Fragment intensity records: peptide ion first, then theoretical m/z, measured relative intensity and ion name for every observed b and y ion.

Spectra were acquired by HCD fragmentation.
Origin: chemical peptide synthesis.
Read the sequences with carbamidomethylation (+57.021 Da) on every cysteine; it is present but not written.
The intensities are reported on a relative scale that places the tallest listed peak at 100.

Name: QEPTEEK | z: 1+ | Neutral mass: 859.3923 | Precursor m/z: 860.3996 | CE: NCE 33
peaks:
(147.11 3) = y1
(258.11 9) = b2
(276.16 12) = y2
(355.16 3) = b3
(405.20 10) = y3
(456.21 2) = b4
(506.25 10) = y4
(603.30 100) = y5
(714.29 8) = b6
(732.34 3) = y6
$$$$

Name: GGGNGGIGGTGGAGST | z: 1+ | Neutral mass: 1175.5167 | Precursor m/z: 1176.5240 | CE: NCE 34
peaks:
(120.07 6) = y1
(172.07 28) = b3
(207.10 14) = y2
(264.12 14) = y3
(286.11 52) = b4
(335.16 18) = y4
(343.14 38) = b5
(392.18 26) = y5
(400.16 46) = b6
(449.20 56) = y6
(513.24 18) = b7
(550.25 30) = y7
(607.27 36) = y8
(627.28 12) = b9
(664.29 100) = y9
(728.33 14) = b10
(777.37 18) = y10
(842.38 12) = b12
(891.42 14) = y12
(913.41 12) = b13
$$$$

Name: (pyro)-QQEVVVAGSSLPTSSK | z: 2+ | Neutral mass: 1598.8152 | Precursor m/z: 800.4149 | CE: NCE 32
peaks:
(147.11 8) = y1
(234.14 3) = y2
(240.10 32) = b2
(321.18 8) = y3
(369.14 93) = b3
(468.21 100) = b4
(519.28 77) = y5
(567.28 51) = b5
(632.36 6) = y6
(666.35 15) = b6
(719.39 8) = y7
(737.38 5) = b7
(806.43 8) = y8
(863.45 39) = y9
(934.48 49) = y10
(1033.55 35) = y11
(1132.62 14) = y12
$$$$

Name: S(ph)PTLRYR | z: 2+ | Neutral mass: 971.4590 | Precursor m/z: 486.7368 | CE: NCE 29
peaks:
(175.12 5) = y1
(304.19 2) = y4²⁺
(338.18 3) = y2
(354.71 13) = y5²⁺
(403.24 100) = y6²⁺
(494.28 2) = y3
(607.37 2) = y4
$$$$

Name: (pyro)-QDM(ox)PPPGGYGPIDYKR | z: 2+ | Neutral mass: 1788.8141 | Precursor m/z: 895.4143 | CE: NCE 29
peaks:
(175.12 8) = y1
(303.21 3) = y2
(374.10 56) = b3
(466.28 16) = y3
(471.15 8) = b4
(568.21 1) = b5
(581.30 5) = y4
(611.81 12) = y11²⁺
(660.34 42) = y12²⁺
(708.87 100) = y13²⁺
(722.28 1) = b7
(779.30 2) = b8
(782.38 6) = y14²⁺
(791.44 5) = y6
(848.46 14) = y7
(1011.53 5) = y8
(1068.55 8) = y9
(1125.57 7) = y10
(1222.62 30) = y11
(1319.67 24) = y12
(1416.73 6) = y13
$$$$

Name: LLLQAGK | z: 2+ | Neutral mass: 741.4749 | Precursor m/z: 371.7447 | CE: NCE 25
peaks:
(147.11 1) = y1
(204.13 5) = y2
(227.18 21) = b2
(258.66 2) = y5²⁺
(275.17 18) = y3
(315.20 1) = y6²⁺
(403.23 10) = y4
(516.31 100) = y5
(629.40 34) = y6
$$$$

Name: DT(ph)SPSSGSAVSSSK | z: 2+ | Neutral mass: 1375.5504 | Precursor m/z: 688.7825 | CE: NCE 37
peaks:
(147.11 8) = y1
(234.14 12) = y2
(297.05 3) = b2
(321.18 15) = y3
(408.21 47) = y4
(497.25 40) = y11²⁺
(507.28 18) = y5
(540.76 1) = y12²⁺
(578.31 12) = y6
(665.35 13) = y7
(722.37 40) = y8
(809.40 52) = y9
(896.43 63) = y10
(993.48 100) = y11
(1080.52 5) = y12
$$$$

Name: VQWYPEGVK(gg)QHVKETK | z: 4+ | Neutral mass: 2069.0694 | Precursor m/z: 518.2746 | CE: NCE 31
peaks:
(147.11 4) = y1
(228.13 23) = b2
(248.16 12) = y2
(371.22 1) = y6²⁺
(377.20 3) = y3
(404.23 3) = y9³⁺
(414.21 9) = b3
(423.24 3) = y10³⁺
(498.61 38) = y12³⁺
(505.30 6) = y4
(552.96 7) = y13³⁺
(556.31 12) = y8²⁺
(577.28 9) = b4
(604.37 3) = y5
(605.85 6) = y9²⁺
(634.36 37) = y10²⁺
(665.33 1) = b10²⁺
(698.88 13) = y11²⁺
(741.43 4) = y6
(747.41 100) = y12²⁺
(828.94 10) = y13²⁺
(869.48 2) = y7
(1111.62 2) = y8
$$$$

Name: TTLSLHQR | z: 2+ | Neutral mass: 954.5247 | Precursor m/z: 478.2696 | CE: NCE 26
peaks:
(175.12 10) = y1
(203.10 44) = b2
(277.16 2) = y4²⁺
(303.18 19) = y2
(316.19 2) = b3
(320.68 13) = y5²⁺
(377.22 89) = y6²⁺
(403.22 8) = b4
(427.75 34) = y7²⁺
(440.24 41) = y3
(553.32 28) = y4
(640.35 100) = y5
(753.44 92) = y6
(854.48 6) = y7
$$$$

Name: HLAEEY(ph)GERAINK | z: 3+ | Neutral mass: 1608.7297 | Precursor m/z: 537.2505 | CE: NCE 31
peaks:
(147.11 21) = y1
(226.12 17) = b4²⁺
(251.15 70) = b2
(261.16 22) = y2
(301.19 1) = y5²⁺
(322.19 7) = b3
(374.24 3) = y3
(445.28 3) = y4
(451.23 6) = b4
(515.74 8) = y8²⁺
(580.27 21) = b5
(583.24 15) = b9²⁺
(601.38 3) = y5
(618.76 25) = b10²⁺
(644.78 11) = y10²⁺
(675.30 27) = b11²⁺
(680.30 100) = y11²⁺
(732.32 33) = b12²⁺
(736.84 41) = y12²⁺
(787.44 6) = y7
(823.30 3) = b6
(1030.47 3) = y8
(1159.51 3) = y9
$$$$

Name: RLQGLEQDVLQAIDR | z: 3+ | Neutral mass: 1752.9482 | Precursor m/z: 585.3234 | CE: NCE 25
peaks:
(175.12 10) = y1
(270.19 4) = b2
(284.68 3) = b5²⁺
(290.15 15) = y2
(301.67 7) = y5²⁺
(349.20 6) = b6²⁺
(358.21 19) = y6²⁺
(398.25 13) = b3
(403.23 26) = y3
(407.74 3) = y7²⁺
(413.23 6) = b7²⁺
(455.27 10) = b4
(465.26 2) = y8²⁺
(470.75 52) = b8²⁺
(474.27 60) = y4
(520.28 43) = b9²⁺
(529.29 4) = y9²⁺
(568.36 31) = b5
(576.82 14) = b10²⁺
(602.33 92) = y5
(640.85 8) = b11²⁺
(676.37 17) = b12²⁺
(697.40 30) = b6
(715.41 100) = y6
(814.48 14) = y7
(825.46 9) = b7
(929.51 18) = y8
(940.48 73) = b8
(1039.55 51) = b9
(1057.56 6) = y9
(1152.64 13) = b10
$$$$

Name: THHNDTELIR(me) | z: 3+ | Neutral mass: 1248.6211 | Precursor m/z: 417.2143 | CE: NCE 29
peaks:
(189.13 72) = y1
(208.15 6) = y3²⁺
(239.11 19) = b2
(245.61 11) = b4²⁺
(302.22 69) = y2
(303.12 74) = b5²⁺
(353.65 15) = b6²⁺
(376.17 23) = b3
(415.30 100) = y3
(418.17 5) = b7²⁺
(490.22 8) = b4
(506.26 7) = y8²⁺
(544.35 74) = y4
(574.79 3) = y9²⁺
(605.24 15) = b5
(645.39 29) = y5
(706.29 7) = b6
(760.42 8) = y6
(835.33 6) = b7
(874.46 5) = y7
$$$$

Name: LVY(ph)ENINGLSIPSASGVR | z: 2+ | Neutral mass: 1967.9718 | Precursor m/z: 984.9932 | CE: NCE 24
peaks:
(175.12 3) = y1
(213.16 1) = b2
(331.21 3) = y3
(418.24 4) = y4
(456.19 6) = b3
(489.28 2) = y5
(576.31 3) = y6
(585.23 5) = b4
(673.36 100) = y7
(699.27 10) = b5
(786.45 12) = y8
(812.36 14) = b6
(873.48 27) = y9
(878.92 5) = y16²⁺
(926.40 7) = b7
(983.42 4) = b8
(986.56 5) = y10
(1043.58 19) = y11
(1096.51 12) = b9
(1157.63 26) = y12
(1183.54 5) = b10
(1270.71 5) = y13
(1296.62 8) = b11
(1384.75 6) = y14
(1513.80 4) = y15
$$$$